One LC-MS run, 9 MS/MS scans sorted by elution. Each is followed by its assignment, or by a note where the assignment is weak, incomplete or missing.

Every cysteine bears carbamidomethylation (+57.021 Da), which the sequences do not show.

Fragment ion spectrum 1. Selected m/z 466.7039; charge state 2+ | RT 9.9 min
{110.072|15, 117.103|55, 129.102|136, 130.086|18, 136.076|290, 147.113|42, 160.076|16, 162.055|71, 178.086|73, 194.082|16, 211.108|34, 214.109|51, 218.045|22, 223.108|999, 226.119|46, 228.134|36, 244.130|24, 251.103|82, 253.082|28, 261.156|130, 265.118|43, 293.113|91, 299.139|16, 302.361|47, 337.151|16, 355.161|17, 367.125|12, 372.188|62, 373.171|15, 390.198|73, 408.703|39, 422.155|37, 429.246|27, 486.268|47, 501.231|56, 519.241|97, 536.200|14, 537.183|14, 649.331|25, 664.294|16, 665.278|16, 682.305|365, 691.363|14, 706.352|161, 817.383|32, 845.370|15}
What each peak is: y1-H2O 129.10, y1-NH3 130.09, imm(Y) 136.08, y1 147.11, a2 223.11, y2-NH3 244.13, b2 251.10, y2 261.16, int YE-CO 265.12, int YE 293.11, y3-H2O 372.19, y3-NH3 373.17, y3 390.20, int YEE 422.16, y4-H2O 501.23, y4 519.24, int YEEN 536.20, y5-H2O 664.29, y5-NH3 665.28, y5 682.31, y6 845.37
Sequence: SYYEENK
How sure: firm, 99%
Molecular formula: C41H57N9O16; Precursor error: +1.0 ppm; Explained intensity: 74%; Backbone bonds with an ion: 6 of 6

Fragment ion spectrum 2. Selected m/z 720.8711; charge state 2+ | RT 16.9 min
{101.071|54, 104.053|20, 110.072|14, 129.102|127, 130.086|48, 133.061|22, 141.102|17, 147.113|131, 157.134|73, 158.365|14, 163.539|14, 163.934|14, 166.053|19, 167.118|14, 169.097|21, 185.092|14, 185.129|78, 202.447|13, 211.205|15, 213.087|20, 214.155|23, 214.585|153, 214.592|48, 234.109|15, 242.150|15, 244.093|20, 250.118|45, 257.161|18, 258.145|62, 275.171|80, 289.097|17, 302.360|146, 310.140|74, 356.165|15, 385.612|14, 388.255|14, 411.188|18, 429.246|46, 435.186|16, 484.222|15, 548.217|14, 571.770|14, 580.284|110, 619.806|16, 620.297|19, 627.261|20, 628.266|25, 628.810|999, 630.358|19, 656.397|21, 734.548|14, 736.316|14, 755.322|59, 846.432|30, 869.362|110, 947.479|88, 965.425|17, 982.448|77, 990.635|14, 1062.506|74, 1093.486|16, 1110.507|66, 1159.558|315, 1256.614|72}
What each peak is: imm(Q) 101.07, y1-H2O 129.10, y1-NH3 130.09, int AP-CO 141.10, y1 147.11, a2 157.13, b2-H2O 167.12, int AP 169.10, int PD-CO 185.09, b2 185.13, int PD 213.09, int LQ-CO 214.16, int LQ 242.15, y2-H2O 257.16, y2-NH3 258.15, y2 275.17, int PPD 310.14, y3 388.26, int PPDT 411.19, y10-NH3²⁺ 571.77, y10²⁺ 580.28, y11-H2O²⁺ 619.81, y11-NH3²⁺ 620.30, int PPDTSE 627.26, y11²⁺ 628.81, y5 630.36, y7 846.43, y8 947.48, y9 1062.51, y10 1159.56, y11 1256.61
Sequence: LAPPDTSEQNLQK
How sure: firm, 99%
Molecular formula: C61H101N17O23; Precursor error: +1.4 ppm; Explained intensity: 70%; Backbone bonds with an ion: 9 of 12

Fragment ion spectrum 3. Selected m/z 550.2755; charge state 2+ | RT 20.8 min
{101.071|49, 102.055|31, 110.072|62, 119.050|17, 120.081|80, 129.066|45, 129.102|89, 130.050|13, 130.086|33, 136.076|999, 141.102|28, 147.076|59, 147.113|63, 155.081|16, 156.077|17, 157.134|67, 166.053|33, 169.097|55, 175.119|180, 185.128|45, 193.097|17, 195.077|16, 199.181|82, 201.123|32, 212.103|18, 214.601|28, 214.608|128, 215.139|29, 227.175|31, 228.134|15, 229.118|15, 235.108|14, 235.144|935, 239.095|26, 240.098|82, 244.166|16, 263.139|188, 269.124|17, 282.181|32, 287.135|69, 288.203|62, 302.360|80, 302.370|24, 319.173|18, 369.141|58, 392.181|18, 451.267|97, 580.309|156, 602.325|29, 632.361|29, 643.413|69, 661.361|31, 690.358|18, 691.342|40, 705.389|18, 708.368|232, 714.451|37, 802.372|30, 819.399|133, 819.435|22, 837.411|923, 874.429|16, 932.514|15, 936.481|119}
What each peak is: no ion series assigned
Sequence: no peptide assigned

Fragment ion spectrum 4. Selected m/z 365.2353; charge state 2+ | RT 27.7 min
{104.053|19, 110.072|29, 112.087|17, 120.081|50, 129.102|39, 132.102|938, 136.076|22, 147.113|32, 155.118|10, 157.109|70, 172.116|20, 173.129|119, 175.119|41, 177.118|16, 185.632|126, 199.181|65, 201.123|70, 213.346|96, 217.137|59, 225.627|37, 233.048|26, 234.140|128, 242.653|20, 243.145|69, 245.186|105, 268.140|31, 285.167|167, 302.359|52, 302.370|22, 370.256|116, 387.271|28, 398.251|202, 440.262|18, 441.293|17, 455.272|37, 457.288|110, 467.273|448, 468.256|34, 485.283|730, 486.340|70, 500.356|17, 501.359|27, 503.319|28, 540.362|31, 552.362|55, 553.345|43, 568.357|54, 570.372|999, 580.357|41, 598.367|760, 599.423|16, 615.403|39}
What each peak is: no ion series assigned
Sequence: unknown

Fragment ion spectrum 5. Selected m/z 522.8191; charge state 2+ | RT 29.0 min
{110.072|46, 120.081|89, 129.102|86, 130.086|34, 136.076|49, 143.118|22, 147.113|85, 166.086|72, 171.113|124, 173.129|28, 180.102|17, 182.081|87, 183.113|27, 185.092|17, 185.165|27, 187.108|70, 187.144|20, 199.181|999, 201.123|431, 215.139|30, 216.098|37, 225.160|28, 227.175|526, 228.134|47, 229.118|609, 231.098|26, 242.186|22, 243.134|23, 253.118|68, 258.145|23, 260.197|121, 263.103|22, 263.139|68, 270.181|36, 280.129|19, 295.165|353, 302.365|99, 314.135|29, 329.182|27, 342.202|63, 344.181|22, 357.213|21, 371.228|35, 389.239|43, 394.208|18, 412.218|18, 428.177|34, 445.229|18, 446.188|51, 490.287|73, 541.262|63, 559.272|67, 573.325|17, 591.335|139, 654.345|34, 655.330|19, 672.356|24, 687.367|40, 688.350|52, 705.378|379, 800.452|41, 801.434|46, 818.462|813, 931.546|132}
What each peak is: y1-H2O 129.10, y1-NH3 130.09, y1 147.11, a2 199.18, int EI-CO 215.14, int NT 216.10, b2 227.18, int LN 228.13, int TE 231.10, y2-H2O 242.19, int EI 243.13, y2 260.20, int LNT 329.18, int TEI 344.18, y3-H2O 371.23, y3 389.24, int TTEI 445.23, int NTTE 446.19, y4 490.29, y5-H2O 573.33, y5 591.34, y6-H2O 687.37, y6-NH3 688.35, y6 705.38, y7-H2O 800.45, y7-NH3 801.43, y7 818.46, y8 931.55
Sequence: LLLNTTEIK
How sure: firm, 99%
Molecular formula: C47H85N11O15; Precursor error: +0.9 ppm; Explained intensity: 58%; Backbone bonds with an ion: 8 of 8

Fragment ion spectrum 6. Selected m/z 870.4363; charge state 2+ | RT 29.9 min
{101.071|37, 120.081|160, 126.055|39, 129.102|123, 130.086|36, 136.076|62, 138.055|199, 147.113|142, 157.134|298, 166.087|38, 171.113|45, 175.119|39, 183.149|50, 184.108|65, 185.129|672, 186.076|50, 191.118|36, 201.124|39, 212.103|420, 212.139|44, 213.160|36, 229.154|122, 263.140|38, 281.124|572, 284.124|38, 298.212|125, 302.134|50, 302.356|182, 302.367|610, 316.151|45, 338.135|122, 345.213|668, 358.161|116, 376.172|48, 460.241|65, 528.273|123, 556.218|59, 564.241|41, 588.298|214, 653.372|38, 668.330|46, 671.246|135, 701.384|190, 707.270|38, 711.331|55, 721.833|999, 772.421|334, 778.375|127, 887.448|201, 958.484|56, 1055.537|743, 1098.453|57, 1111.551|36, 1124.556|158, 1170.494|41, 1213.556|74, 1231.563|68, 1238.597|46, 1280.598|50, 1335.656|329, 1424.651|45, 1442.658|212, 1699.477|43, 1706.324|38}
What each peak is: no ion series assigned
Sequence: not identified

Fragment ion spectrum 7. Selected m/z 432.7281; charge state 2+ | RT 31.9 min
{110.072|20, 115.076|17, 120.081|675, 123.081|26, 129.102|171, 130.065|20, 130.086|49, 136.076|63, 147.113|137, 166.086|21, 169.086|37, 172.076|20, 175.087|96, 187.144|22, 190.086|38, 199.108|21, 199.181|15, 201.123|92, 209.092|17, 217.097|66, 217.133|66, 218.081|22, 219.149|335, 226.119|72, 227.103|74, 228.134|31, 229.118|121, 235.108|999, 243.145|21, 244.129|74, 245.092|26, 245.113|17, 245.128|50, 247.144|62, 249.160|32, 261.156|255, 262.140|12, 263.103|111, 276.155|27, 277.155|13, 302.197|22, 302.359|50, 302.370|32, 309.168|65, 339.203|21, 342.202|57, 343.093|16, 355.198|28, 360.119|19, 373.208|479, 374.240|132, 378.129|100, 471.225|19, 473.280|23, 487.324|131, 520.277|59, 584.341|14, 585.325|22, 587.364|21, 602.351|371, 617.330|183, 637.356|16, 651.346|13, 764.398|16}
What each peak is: no ion series assigned
Sequence: unknown

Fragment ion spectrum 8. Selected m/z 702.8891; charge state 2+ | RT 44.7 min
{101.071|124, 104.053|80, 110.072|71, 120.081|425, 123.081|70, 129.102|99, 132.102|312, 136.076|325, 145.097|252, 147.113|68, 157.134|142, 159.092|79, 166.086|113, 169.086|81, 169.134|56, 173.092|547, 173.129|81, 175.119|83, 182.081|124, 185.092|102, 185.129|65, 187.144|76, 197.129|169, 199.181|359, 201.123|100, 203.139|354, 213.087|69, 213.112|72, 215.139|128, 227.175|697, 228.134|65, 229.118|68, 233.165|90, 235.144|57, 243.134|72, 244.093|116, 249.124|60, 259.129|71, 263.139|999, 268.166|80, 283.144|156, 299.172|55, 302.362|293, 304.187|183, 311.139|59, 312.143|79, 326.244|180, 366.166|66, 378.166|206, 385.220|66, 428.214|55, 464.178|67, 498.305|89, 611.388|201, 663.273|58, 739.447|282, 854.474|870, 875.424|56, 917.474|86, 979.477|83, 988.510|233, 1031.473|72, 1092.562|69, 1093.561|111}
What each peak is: no ion series assigned
Sequence: none found

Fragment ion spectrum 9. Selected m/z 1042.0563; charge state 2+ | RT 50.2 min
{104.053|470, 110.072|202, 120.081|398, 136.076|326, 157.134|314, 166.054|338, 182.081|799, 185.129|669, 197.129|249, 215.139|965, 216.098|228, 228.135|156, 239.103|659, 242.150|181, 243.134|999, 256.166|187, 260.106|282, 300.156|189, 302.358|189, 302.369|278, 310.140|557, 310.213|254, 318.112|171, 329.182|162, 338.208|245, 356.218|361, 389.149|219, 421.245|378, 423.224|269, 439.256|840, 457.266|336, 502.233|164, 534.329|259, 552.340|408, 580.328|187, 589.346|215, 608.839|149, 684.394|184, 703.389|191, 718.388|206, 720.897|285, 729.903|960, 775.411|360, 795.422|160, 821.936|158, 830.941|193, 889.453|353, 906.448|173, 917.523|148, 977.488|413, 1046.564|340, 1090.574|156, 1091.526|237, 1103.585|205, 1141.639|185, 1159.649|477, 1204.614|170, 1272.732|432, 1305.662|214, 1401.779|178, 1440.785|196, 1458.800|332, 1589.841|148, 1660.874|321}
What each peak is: no ion series assigned
Sequence: no confident match

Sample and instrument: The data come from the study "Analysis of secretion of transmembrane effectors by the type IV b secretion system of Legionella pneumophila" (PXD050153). The sample derives from Legionella pneumophila. Cleavage enzyme: trypsin. MS2 spectra: HCD, acquired on Q Exactive.